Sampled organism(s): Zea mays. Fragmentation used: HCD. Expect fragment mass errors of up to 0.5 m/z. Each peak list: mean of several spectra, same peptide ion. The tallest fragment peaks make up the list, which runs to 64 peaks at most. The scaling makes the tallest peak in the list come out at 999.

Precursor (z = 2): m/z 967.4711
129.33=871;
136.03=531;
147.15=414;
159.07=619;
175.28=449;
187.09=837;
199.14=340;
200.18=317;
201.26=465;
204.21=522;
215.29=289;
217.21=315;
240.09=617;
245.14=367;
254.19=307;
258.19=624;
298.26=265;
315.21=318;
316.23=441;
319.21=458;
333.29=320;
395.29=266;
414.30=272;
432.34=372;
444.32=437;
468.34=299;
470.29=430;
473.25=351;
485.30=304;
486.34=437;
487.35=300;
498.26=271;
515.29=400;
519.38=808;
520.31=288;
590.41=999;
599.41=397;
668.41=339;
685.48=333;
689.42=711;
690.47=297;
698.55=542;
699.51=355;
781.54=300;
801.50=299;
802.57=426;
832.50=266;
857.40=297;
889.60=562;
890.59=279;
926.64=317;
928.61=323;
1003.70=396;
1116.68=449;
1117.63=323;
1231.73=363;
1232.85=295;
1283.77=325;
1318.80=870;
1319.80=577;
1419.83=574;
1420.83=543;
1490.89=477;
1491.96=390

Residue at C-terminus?
The residue is lysine (K).

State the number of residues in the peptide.
Residue count: 19.

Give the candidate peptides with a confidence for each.
DAEQATSDLNSLVASLDGK (confidence 99%)

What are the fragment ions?
147.15 y1, 159.07 a2, 187.09 b2, 204.21 y2, 298.26 b3-H2O, 316.23 b3, 319.21 y3, 414.30 y4-H2O, 432.34 y4, 444.32 b4, 498.26 b5-NH3, 515.29 b5, 519.38 y5, 520.31 y5 13C, 590.41 y6, 689.42 y7, 690.47 y7 13C, 802.57 y8, 889.60 y9, 890.59 y9 13C, 1003.70 y10, 1116.68 y11, 1117.63 y11 13C, 1231.73 y12, 1232.85 y12 13C, 1318.80 y13, 1319.80 y13 13C, 1419.83 y14, 1420.83 y14 13C, 1490.89 y15, 1491.96 y15 13C